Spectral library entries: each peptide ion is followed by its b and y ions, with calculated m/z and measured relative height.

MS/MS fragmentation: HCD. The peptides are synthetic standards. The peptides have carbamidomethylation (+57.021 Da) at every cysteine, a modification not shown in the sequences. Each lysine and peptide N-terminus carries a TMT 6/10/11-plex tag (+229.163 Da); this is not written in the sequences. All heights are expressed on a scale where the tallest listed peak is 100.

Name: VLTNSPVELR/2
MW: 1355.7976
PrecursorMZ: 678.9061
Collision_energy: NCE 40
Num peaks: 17
175.119 72 y1
288.203 100 y2
329.239 71 b1
417.246 4 y3
442.323 34 b2
516.314 1 y4
543.370 17 b3
613.367 16 y5
657.413 28 b4
700.399 9 y6
744.445 42 b5
814.442 8 y7
841.498 2 b6
915.489 15 y8
940.567 7 b7
1028.573 27 y9
1069.609 9 b8

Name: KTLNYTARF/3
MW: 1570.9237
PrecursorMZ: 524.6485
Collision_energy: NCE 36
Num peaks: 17
166.086 19 y1
294.218 22 b1²⁺
322.187 4 y2
344.742 32 b2²⁺
393.224 11 y3
401.284 28 b3²⁺
458.305 100 b4²⁺
494.272 16 y4
539.837 70 b5²⁺
587.428 4 b1
590.361 91 b6²⁺
625.879 62 b7²⁺
657.336 24 y5
771.378 45 y6
884.462 26 y7
915.603 8 b4
985.510 32 y8

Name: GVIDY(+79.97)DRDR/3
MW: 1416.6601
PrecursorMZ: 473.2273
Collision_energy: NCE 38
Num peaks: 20
175.119 65 y1
223.627 66 y3²⁺
281.141 11 y4²⁺
287.192 25 b1
290.146 21 y2
386.260 100 b2
402.655 93 y5²⁺
446.247 6 y3
460.169 9 y6²⁺
499.344 28 b3
516.711 16 y7²⁺
564.768 11 b7²⁺
566.245 10 y8²⁺
614.371 75 b4
622.281 32 b8²⁺
804.304 5 y5
857.401 3 b5
919.331 14 y6
972.428 10 b6
1032.415 7 y7

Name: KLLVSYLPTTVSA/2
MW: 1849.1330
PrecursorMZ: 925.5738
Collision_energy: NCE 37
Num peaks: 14
177.087 11 y2
276.155 2 y3
575.304 5 y6
581.884 100 b6²⁺
587.428 16 b1
638.426 70 b7²⁺
686.952 1 b8²⁺
700.512 10 b2
737.476 3 b9²⁺
813.596 13 b3
912.665 14 b4
999.697 17 b5
1162.760 16 b6
1275.844 13 b7

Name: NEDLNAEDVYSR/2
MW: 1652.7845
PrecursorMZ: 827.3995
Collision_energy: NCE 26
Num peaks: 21
175.119 20 y1
262.151 4 y2
344.213 12 b1
425.214 7 y3
473.256 21 b2
524.283 100 y4
588.283 83 b3
639.310 24 y5
701.367 10 b4
768.352 5 y6
815.410 14 b5
839.389 6 y7
886.447 8 b6
953.432 12 y8
1015.489 22 b7
1066.516 73 y9
1130.516 95 b8
1181.543 18 y10
1229.585 20 b9
1310.586 10 y11
1479.680 10 b11

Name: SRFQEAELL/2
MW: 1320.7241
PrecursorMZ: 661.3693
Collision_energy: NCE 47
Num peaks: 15
132.102 33 y1
245.186 18 y2
317.202 18 b1
374.229 3 y3
374.719 28 b4²⁺
439.240 100 b5²⁺
473.303 18 b2
474.759 33 b6²⁺
539.280 26 b7²⁺
620.372 49 b3
748.430 8 b4
877.473 34 b5
948.510 13 b6
1005.536 3 y8
1077.553 10 b7

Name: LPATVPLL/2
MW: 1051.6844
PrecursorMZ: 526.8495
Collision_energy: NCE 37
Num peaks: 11
132.102 2 y1
245.186 21 y2
342.239 48 y3
343.254 64 b1
440.307 2 b2
511.344 16 b3
612.392 100 b4
613.392 24 y6
710.445 2 y7
711.460 73 b5
921.597 2 b7

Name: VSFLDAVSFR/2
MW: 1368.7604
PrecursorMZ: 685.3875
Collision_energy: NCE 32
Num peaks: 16
175.119 27 y1
322.187 4 y2
329.239 35 b1
409.219 5 y3
416.271 12 b2
508.288 3 y4
563.339 11 b3
579.325 100 y5
694.352 7 y6
791.450 88 b5
807.436 8 y7
862.487 28 b6
954.504 11 y8
961.556 20 b7
1041.536 46 y9
1048.588 11 b8

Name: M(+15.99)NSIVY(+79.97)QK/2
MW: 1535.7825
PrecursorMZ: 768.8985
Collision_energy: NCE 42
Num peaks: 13
376.276 100 y1
377.206 14 b1
491.249 6 b2
504.334 48 y2
578.281 13 b3
691.365 7 b4
747.364 36 y3
790.433 5 b5
846.432 23 y4
959.516 8 y5
1033.463 1 b6
1046.548 6 y6
1160.591 5 y7

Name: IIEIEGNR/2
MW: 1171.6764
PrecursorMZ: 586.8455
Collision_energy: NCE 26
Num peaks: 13
175.119 40 y1
343.254 61 b1
346.183 84 y3
456.338 22 b2
475.226 6 y4
585.381 64 b3
588.310 44 y5
698.465 35 b4
717.353 23 y6
827.508 100 b5
830.437 77 y7
884.529 19 b6
998.572 32 b7

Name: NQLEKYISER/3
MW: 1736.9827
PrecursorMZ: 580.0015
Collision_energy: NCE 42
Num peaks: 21
175.119 100 y1
304.162 7 y2
344.213 30 b1
391.194 16 y3
472.272 43 b2
504.278 11 y4
512.803 16 y6²⁺
536.332 62 b5²⁺
577.324 7 y7²⁺
585.356 18 b3
617.863 45 b6²⁺
633.866 8 y8²⁺
667.341 12 y5
674.405 15 b7²⁺
697.896 10 y9²⁺
714.398 20 b4
717.922 10 b8²⁺
782.443 23 b9²⁺
1024.599 2 y6
1153.641 2 y7
1266.725 2 y8